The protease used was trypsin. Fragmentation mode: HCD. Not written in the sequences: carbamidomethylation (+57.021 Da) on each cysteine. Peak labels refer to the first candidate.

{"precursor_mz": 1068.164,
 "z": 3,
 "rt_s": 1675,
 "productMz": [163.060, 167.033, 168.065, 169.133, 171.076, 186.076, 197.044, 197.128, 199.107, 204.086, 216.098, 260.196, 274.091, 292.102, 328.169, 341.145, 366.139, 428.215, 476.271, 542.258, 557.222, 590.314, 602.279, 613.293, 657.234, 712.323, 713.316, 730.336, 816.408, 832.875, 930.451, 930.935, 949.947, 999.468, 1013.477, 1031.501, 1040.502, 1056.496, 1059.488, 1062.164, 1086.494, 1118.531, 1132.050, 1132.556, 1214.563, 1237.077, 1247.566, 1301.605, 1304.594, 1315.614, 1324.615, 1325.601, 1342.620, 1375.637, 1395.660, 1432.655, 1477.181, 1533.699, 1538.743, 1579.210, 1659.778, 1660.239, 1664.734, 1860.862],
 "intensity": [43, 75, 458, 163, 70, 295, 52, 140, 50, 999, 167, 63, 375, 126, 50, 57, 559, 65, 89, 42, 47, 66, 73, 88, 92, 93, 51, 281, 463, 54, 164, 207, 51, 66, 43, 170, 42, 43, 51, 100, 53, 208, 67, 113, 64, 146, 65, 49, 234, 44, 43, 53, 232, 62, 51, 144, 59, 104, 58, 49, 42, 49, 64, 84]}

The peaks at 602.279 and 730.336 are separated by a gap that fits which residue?
Observed 128.057, residue mass 128.059, matched to glutamine (Q).

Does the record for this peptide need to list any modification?
No, nothing to report.

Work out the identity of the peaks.
  169.133 int PV-CO
  197.128 int PV
  199.107 int PT
  216.098 b2
  260.196 y2
  328.169 int PVM
  341.145 int NPE
  428.215 int PTTQ
  476.271 y4
  557.222 int PENSE
  590.314 y5
  602.279 b6
  712.323 b7-H2O
  713.316 b7-NH3
  730.336 b7
  816.408 y7
  832.875 y16^2
  930.451 y8
  930.935 y18^2
  999.468 b10
  1031.501 y9
  1062.164 parent-H2O^3
  1118.531 y10
  1214.563 b13
  1237.077 y26^2
  1247.566 y11
  1304.594 y12
  1324.615 b15-H2O
  1325.601 b15-NH3
  1342.620 b15
  1375.637 y13
  1432.655 y14
  1533.699 y15
  1538.743 b17
  1664.734 y16
  1860.862 y18

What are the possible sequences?
#1 NTSPTTQPTASGAGAPVMTGAGESTNPENSELK: 0.99

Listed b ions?
b2, b6, b7, b10, b13, b15 and b17.

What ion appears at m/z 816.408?
The signal at m/z 816.408 is annotated y7: the last 7 residues (PENSELK), charge 1+.

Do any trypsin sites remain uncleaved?
No missed sites.

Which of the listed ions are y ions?
y2, y4, y5, y7, y8, y9, y10, y11, y12, y13, y14, y15, y16, y18 and y26.